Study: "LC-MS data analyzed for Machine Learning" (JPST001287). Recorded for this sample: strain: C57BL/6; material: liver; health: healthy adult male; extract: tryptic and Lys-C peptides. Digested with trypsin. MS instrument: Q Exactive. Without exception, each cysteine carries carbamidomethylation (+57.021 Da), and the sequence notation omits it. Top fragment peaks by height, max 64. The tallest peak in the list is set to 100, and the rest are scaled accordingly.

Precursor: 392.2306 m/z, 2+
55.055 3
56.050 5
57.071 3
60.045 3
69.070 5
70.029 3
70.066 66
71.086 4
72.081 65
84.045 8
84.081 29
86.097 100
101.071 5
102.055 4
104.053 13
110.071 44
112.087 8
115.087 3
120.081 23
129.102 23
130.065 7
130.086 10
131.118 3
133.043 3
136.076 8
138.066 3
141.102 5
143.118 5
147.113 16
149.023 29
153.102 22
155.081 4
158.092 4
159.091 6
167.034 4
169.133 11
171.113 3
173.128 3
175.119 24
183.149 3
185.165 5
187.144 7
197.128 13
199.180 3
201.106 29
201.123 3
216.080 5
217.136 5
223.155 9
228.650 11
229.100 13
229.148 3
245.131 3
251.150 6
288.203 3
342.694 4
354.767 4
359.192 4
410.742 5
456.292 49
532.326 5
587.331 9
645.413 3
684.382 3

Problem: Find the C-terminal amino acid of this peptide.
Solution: Arginine, i.e. R.

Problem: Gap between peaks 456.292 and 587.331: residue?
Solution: The distance between the peaks is 131.039, which fits the residue mass of methionine (M), 131.040.

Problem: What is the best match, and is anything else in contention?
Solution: VPMPLAR - 85% / another sequence or form - 15%

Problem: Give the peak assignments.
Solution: 70.07: Imm-P; 72.08: Imm-V; 86.10: Imm-L/I; 104.05: Imm-M; 112.09: Imm-R-NH3; 158.09: y1-NH3; 169.13: a2; 175.12: y1; 197.13: b2; 201.11: int PM-CO; 228.65: y4^2; 229.10: int PM; 342.69: y6^2; 456.29: y4; 587.33: y5; 684.38: y6

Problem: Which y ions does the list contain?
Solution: y1, y4, y5 and y6.